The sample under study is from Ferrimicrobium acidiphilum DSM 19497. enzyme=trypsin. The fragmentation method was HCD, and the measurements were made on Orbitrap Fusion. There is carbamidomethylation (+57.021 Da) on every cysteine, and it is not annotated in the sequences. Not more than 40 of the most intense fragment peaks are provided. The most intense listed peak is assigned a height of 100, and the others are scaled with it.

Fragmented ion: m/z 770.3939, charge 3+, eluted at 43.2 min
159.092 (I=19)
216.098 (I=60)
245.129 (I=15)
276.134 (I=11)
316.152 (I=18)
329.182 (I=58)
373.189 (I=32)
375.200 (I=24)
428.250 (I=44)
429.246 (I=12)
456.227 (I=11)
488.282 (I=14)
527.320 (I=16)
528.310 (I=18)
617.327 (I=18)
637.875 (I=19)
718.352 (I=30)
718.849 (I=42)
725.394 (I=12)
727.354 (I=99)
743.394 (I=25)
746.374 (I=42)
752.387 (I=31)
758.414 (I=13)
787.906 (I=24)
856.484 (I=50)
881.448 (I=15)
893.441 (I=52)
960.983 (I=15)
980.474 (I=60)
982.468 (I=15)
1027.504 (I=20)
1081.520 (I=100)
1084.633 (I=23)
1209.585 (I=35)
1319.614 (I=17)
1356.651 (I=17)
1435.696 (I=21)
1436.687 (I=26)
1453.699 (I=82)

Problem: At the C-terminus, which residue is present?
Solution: R = arginine.

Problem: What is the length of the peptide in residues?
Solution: Residues: 20.

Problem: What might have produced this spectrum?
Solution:
1. SQIVVTDIPFQTSFEQ[+0.9840]IAER, 0.99

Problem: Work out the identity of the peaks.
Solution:
y3	375.200
y4	488.282
y5	617.327
y6	746.374
y7	893.441
y8	980.474
y9	1081.520
y10	1209.585
y11	1356.651
y12	1453.699
y12++	727.354
b2	216.098
b3	329.182
b4	428.250
b5	527.320
b7	743.394
b8	856.484
y12-H2O	1435.696
y12-NH3	1436.687
y12-H2O++	718.352
y12-NH3++	718.849
b7-H2O	725.394
internal PF	245.129
internal FQ	276.134
internal VTD	316.152
internal PFQ	373.189

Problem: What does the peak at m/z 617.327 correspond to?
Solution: m/z 617.327 is due to y5, that is, the last 5 residues (QIAER), charge 1+.

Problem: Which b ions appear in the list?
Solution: b2, b3, b4, b5, b7 and b8.

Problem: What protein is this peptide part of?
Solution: DNA topoisomerase (ATP-hydrolyzing) (gyrA, A0A0D8FTI6), residues 261 to 280.

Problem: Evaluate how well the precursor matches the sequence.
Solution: A theoretical m/z of 770.3935 puts the error at +0.5 ppm.